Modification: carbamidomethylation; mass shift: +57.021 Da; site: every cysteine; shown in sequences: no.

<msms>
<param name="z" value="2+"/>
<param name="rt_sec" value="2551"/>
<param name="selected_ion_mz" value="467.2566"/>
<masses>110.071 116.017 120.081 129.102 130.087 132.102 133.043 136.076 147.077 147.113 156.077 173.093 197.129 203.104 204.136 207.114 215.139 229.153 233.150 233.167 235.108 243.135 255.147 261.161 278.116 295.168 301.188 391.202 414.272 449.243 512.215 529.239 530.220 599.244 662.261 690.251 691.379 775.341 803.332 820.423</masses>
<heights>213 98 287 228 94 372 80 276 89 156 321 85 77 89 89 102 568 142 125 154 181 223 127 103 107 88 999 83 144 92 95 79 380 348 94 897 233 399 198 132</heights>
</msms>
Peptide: LENYLPGK (99%)
Mods: none | Monoisotopic mass: 932.4967 Da | Mass error: +2.0 ppm | Share of listed intensity explained: 37% | Protein: Succinyl-CoA:glutarate CoA-transferase isoform X1 (sugct, A0AC58IQY0) | Protein positions: 136-143 | Protein's organism: Danio rerio | Neutral mass: 932.499 Da | Specificity: one end was not made by the enzyme | Order not fixed by the main ion series: N3-Y4
Fragment assignments:
y1+ +K	147.113
y2+ +G	204.136
y3+ +P	301.188
y4+ +L	414.272
y6+ +NY	691.379
y7+ +E	820.423
b2+ +LE	243.135
y1-H2O+	129.102
y1-NH3+	130.087
a2+	215.139
int NYL	391.202
imm. Y	136.076

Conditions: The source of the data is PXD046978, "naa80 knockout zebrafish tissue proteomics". The origin of the sample is Danio rerio. Recorded for this sample: material: gut; genotype: wild type. Proteins were subjected to digestion with trypsin. The mass spectrometer used was Orbitrap Exploris 480, with HCD as the fragmentation method.